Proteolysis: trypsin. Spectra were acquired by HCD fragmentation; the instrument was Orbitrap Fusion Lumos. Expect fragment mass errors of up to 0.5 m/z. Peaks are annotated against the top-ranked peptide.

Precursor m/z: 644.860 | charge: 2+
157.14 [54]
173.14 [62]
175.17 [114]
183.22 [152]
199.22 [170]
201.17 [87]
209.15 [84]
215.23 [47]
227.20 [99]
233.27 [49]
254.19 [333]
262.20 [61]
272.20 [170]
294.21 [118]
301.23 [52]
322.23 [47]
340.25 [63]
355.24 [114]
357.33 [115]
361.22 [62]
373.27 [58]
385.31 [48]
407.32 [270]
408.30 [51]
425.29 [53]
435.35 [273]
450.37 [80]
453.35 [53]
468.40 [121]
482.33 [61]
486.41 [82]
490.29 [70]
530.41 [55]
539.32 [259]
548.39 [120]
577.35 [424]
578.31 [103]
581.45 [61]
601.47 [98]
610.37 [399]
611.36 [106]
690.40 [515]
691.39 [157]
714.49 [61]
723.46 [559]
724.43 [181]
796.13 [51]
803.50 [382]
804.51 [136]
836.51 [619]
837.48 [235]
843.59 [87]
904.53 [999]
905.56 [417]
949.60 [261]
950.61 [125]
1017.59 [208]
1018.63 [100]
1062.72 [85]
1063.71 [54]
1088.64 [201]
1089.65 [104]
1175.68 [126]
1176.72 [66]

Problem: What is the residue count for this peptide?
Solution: Number of residues: 12.

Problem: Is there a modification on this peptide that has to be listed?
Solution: None to report.

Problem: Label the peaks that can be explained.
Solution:
  157.14 y1-H2O
  173.14 a2
  175.17 y1
  183.22 b2-H2O
  201.17 b2
  254.19 b3-H2O
  272.20 b3
  357.33 a4
  361.22 y3
  385.31 b4
  468.40 b5-H2O
  486.41 b5
  490.29 y4
  577.35 y5
  578.31 y5 isotope
  581.45 b6-H2O
  690.40 y6
  691.39 y6 isotope
  803.50 y7
  804.51 y7 isotope
  904.53 y8
  905.56 y8 isotope
  1017.59 y9
  1018.63 y9 isotope
  1088.64 y10
  1089.65 y10 isotope
  1175.68 y11
  1176.72 y11 isotope

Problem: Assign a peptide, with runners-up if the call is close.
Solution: LSAITLISEADR (99%)